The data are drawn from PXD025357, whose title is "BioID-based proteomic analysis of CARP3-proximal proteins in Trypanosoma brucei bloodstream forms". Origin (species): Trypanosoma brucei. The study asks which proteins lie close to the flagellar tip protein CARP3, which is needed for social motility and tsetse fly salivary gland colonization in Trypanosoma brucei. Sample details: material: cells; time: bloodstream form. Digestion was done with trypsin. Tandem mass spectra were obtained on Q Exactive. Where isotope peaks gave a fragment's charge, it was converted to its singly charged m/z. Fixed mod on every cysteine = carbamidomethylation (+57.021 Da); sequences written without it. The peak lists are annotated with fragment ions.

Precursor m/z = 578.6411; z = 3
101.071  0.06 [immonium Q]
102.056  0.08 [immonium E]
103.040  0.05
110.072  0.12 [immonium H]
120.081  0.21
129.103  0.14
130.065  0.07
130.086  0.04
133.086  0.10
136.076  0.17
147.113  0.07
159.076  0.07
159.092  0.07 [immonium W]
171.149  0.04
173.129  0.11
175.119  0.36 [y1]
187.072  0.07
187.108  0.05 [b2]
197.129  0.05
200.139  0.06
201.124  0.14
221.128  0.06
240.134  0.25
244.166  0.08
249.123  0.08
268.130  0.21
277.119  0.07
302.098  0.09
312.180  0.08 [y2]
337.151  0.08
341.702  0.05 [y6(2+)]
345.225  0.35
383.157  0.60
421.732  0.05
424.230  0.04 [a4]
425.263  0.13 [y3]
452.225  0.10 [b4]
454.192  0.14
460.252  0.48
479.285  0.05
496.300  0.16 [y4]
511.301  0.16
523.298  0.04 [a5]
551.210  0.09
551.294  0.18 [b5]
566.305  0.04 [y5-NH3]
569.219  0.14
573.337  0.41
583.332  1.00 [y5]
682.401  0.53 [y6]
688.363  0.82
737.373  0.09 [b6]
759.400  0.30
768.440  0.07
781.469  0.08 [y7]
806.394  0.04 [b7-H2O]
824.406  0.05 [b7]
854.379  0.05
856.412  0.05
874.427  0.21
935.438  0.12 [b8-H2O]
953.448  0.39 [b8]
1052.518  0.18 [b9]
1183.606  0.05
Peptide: VSQHVWSEVVSALHR [secure]
Modified residues: none
Molecular formula: C77H120N24O22
Calculated monoisotopic mass: 1732.9009 Da
Mass error: +0.3 ppm
Explained intensity: 39%
Bonds covered: 12 of 14
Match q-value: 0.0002
Protein match: Fructose-bisphosphate aldolase, glycosomal (ALD, P07752)
Measured neutral mass: 1732.901 Da
Order not fixed by the main ion series: V1-S2, Q3-H4